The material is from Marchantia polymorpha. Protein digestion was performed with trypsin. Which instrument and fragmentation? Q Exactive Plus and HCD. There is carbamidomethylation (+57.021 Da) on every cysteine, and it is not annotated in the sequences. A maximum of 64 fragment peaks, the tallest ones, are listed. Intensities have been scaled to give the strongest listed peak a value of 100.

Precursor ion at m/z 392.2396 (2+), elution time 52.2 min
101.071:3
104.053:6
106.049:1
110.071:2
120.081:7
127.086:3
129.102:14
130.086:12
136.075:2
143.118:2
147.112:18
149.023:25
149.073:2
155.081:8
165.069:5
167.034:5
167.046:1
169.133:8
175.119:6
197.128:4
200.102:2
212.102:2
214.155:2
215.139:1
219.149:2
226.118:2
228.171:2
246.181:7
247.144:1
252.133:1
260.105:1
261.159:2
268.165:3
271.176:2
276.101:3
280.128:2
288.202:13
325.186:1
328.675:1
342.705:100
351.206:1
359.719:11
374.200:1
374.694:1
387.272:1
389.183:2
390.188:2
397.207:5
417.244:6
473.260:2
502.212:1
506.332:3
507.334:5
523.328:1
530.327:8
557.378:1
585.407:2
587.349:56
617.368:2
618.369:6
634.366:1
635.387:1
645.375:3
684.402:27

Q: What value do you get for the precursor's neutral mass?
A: The calculation (m/z − 1.00728) × 2 returns 782.465 Da.

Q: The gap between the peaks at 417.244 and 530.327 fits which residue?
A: Measured gap 113.083 versus residue mass 113.084: a match to leucine or isoleucine (L/I).

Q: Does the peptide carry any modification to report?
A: No, none.

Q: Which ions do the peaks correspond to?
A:
175.119: y1
288.202: y2
417.244: y3
530.327: y4
587.349: y5
684.402: y6
342.705: y6^2
197.128: b2
271.176: y2-NH3
169.133: a2
127.086: internal-PG-CO
155.081: internal-PG
268.165: internal-PGL
397.207: internal-PGLE

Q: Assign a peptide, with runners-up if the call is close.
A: VPGLEIR (high)

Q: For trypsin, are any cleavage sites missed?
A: No missed sites.

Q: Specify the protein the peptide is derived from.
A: Fe2OG dioxygenase domain-containing protein (AXG93_4448s1280, A0A176VDT0), residues 205 to 211 (other genes whose proteins hold it: 2).

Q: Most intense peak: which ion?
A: The m/z 342.705 peak is y6^2, meaning the last 6 residues (PGLEIR), charge 2+.